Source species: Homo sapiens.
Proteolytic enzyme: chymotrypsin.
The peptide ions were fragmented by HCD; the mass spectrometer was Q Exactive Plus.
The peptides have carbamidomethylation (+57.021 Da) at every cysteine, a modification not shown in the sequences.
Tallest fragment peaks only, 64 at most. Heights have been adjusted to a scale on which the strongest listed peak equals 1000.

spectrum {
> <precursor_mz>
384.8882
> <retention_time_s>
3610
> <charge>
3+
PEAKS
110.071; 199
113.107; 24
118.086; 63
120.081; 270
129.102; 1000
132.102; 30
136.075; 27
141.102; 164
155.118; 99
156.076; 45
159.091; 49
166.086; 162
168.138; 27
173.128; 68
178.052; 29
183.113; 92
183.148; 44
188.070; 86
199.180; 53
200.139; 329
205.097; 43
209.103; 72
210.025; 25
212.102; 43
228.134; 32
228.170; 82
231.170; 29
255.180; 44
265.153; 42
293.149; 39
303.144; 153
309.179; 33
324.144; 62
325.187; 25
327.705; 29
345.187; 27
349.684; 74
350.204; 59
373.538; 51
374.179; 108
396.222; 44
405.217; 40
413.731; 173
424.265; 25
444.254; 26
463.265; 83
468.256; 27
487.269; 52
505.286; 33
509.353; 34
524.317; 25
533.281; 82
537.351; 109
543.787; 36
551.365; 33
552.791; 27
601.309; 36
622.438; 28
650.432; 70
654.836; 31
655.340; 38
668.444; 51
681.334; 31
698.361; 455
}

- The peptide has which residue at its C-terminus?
  That is phenylalanine (F).

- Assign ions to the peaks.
  110.071: imm H, 120.081: imm F, 166.086: y(1), 200.139: a(2), 209.103: int AH, 212.102: int PN, 228.134: b(2), 228.170: int VK, 303.144: y(2), 309.179: y(8)(3+), 325.187: b(6)-NH3(2+), 349.684: y(6)(2+), 374.179: y(3), 396.222: int PNIA, 405.217: y(7)-NH3(2+), 413.731: y(7)(2+), 463.265: y(8)(2+), 487.269: y(4), 533.281: int PNIAH, 601.309: y(5), 681.334: y(6)-NH3, 698.361: y(6)

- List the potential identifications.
  1. NIVKPNIAHF (99%)